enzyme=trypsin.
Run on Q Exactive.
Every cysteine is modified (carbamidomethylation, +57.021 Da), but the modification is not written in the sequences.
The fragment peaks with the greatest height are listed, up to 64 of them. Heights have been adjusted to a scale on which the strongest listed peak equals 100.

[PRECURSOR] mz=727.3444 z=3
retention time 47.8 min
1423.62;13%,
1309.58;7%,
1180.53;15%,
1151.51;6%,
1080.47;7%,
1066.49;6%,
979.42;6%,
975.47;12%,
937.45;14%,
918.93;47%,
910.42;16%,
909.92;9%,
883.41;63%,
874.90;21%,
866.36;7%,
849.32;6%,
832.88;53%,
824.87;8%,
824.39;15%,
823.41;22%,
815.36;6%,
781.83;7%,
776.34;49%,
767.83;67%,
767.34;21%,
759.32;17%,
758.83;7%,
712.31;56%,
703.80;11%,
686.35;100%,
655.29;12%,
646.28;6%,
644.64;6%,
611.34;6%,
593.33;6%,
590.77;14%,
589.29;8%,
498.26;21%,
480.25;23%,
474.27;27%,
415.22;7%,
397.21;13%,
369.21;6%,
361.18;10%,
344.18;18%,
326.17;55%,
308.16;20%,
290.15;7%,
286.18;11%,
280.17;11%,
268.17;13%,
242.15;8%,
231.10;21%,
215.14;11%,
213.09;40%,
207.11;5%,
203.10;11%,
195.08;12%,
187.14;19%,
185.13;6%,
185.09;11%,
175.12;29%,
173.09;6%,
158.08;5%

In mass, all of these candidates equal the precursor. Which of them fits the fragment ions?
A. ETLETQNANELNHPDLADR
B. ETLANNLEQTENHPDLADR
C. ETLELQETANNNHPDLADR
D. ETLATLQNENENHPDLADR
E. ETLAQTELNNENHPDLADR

D, that is, ETLATLQNENENHPDLADR. Matched fragment ions of the b and y series: 13 for A, 16 for B, 13 for C, 24 for D and 18 for E.

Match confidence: 99%
Marked peaks:
686.35 y6
767.83 y13-NH3²⁺
883.41 y15²⁺
712.31 y12²⁺
326.17 b3-H2O
832.88 y14²⁺
776.34 y13²⁺
918.93 y16²⁺
213.09 b2-H2O
175.12 y1
474.27 y4
823.41 y7
874.90 y15-NH3²⁺
767.34 y13-H2O²⁺
231.10 b2
498.26 b5-H2O
187.14 internal TL-CO
344.18 b3
910.42 b16²⁺
1180.53 y10
937.45 y8
590.77 y10²⁺
1423.62 y12
397.21 b4-H2O
268.17 internal TLA-H2O
655.29 y11²⁺
975.47 y17²⁺
203.10 a2
703.80 y12-NH3²⁺
215.14 internal TL
286.18 internal TLA
361.18 y3
909.92 y16-H2O²⁺
589.29 y5
242.15 internal LQ
1309.58 y11
290.15 y2
415.22 b4
173.09 internal AT
185.13 internal LA
1066.49 y9
646.28 y11-H2O²⁺
611.34 b6-H2O